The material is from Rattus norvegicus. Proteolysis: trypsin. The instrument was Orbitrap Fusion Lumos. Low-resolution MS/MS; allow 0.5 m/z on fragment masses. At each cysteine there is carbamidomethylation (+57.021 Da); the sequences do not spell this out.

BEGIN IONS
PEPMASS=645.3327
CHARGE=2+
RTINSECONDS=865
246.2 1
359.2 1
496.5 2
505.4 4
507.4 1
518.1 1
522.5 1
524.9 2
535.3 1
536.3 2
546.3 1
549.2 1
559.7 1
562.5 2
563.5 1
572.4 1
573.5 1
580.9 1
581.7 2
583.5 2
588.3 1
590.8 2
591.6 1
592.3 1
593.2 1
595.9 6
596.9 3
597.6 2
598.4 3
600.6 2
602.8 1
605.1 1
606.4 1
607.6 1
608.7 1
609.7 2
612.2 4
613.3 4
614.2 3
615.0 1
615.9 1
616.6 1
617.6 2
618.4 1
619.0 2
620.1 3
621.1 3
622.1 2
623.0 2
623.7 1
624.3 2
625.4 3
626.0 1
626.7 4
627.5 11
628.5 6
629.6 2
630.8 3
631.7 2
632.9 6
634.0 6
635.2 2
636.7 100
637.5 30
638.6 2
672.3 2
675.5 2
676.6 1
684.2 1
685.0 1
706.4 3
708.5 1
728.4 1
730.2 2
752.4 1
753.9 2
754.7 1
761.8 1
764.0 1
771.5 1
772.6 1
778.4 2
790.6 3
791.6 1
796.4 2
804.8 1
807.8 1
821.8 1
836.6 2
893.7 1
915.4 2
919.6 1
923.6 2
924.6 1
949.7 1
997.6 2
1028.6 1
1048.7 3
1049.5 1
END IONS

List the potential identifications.
QLEEDISAKEK - very high, 99%

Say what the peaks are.
y5 562.5
y6 675.5
y7 790.6
y9 1048.7
b5-17 598.4
parent-18^2 636.7
y7 M+1 791.6
y9 M+1 1049.5

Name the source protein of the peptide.
Isoform 2 of Tropomyosin alpha-1 chain (Tpm1, P04692-2), residues 38 to 48; the same sequence is also encoded elsewhere (other genes: 2).